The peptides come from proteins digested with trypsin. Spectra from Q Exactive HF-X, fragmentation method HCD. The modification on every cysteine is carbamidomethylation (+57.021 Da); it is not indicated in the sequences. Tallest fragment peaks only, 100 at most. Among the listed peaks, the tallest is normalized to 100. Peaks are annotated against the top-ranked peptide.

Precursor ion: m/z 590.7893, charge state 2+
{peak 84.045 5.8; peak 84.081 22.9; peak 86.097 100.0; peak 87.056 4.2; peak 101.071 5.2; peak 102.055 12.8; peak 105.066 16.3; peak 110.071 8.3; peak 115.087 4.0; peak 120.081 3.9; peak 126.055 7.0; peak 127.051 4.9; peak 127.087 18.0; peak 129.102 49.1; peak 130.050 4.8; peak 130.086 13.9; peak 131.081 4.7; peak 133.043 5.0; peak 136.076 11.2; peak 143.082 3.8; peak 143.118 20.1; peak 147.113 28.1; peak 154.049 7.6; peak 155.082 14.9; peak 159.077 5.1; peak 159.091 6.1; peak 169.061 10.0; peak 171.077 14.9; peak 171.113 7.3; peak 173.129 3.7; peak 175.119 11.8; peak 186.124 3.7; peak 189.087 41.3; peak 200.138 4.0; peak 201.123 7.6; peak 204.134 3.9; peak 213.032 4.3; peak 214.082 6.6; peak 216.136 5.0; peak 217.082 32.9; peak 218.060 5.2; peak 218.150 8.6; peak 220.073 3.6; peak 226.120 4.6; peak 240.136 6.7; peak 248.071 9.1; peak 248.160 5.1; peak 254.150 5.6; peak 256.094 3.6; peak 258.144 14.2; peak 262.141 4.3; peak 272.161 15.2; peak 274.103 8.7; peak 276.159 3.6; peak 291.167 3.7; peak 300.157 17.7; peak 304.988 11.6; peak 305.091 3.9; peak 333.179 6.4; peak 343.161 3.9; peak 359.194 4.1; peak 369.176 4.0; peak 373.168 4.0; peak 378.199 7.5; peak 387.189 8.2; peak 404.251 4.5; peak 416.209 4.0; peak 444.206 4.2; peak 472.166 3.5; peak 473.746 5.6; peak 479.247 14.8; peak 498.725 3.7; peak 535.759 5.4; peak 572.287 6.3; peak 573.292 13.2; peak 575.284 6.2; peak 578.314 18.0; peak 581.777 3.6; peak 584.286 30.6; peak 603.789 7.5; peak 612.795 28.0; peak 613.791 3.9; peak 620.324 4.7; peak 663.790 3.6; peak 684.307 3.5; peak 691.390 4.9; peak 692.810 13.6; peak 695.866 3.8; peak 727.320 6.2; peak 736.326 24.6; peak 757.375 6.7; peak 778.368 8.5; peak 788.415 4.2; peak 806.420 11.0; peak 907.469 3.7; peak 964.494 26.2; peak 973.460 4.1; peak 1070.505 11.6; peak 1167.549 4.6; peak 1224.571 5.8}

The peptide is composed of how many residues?
Number of residues: 12.

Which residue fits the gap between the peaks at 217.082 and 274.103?
Spacing 57.021 -> glycine (G), residue mass 57.021.

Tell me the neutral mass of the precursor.
Subtract 1.00728 from the m/z and multiply the result by 2: 1179.564 Da.

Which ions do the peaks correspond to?
imm(L/I)	86.097
y1-H2O	129.102
a2	189.087
b2	217.082
y1	147.113
y10	964.494
imm(K-NH3)	84.081
y6	578.314
y5	479.247
y1-NH3	130.086
imm(E)	102.055
y8	806.420
b3	274.103
int GTDI	387.189
y4	378.199
imm(E-H2O)	84.045
y10-H2O++	473.746
y8-H2O	788.415
y2	204.134
y3	291.167
y9	907.469
y2-H2O	186.124
b3-H2O	256.094
precursor-H2O++	581.777
b5-H2O	472.166

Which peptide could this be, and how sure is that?
SEGTDIVTSSGK
Posterior probability: 0.99

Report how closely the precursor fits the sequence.
The computed m/z is 590.7882; the error is therefore +1.8 ppm.